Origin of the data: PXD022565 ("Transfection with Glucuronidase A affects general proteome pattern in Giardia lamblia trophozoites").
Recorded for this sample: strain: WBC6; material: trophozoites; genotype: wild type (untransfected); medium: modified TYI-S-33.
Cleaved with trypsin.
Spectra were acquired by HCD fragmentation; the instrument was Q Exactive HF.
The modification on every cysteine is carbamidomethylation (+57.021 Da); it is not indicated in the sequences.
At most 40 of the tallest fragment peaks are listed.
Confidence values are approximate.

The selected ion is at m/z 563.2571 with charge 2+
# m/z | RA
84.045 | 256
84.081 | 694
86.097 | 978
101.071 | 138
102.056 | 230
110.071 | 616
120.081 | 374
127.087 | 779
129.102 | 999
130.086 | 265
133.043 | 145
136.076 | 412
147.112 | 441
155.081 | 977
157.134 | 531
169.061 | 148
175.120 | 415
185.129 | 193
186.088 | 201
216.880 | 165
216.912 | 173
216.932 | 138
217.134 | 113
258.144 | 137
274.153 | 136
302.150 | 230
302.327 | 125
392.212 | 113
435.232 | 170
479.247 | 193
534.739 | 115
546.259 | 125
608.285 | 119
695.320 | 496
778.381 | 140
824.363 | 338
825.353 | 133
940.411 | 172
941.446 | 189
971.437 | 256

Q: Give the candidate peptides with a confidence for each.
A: GPFESESGSTK 0.99

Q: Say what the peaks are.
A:
- E-H2O immonium, 84.045
- K-NH3 immonium, 84.081
- E immonium, 102.056
- F immonium, 120.081
- a2, 127.087
- y1-H2O, 129.102
- y1-NH3, 130.086
- y1, 147.112
- b2, 155.081
- a3, 274.153
- b3, 302.150
- y4, 392.212
- y5, 479.247
- y10++, 534.739
- y6, 608.285
- y7, 695.320
- y8, 824.363
- y9, 971.437